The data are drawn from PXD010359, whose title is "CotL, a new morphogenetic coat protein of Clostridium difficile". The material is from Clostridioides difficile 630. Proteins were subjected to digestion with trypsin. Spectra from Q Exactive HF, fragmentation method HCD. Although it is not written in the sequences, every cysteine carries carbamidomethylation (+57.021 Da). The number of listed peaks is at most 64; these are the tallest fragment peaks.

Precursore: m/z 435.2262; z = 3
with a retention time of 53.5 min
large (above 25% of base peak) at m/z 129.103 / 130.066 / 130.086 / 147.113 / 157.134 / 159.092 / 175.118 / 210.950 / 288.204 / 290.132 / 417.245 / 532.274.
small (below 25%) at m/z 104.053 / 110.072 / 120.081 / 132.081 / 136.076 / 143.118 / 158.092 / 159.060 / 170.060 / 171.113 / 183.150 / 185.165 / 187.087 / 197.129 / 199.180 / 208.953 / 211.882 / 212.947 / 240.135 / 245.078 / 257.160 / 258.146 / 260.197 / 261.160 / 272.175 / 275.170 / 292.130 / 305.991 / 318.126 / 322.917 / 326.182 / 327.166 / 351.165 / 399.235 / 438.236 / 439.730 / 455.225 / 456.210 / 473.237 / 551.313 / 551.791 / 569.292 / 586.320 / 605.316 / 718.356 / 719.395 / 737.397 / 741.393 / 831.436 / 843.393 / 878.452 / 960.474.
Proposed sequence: NTKEIWDELR (prob. 99%)
Elemental formula: C57H90N16O19
Theoretical neutral mass: 1302.6568 Da
Neutral mass: 1302.657 Da
Interpreted peaks: y1 (175.118), y2 (288.204), y3 (417.245), y4 (532.274), y5 (718.356), y6 (831.436), y7 (960.474), b4 (473.237), b5 (586.320), y1-NH3 (158.092), y3-H2O (399.235), y5-NH3++ (351.165), b3-H2O (326.182), b3-NH3 (327.166), b4-H2O (455.225), b4-NH3 (456.210), b5-NH3 (569.292), int(KE-H2O) (240.135), int(DE) (245.078), int(KE) (258.146), immonium W (159.092)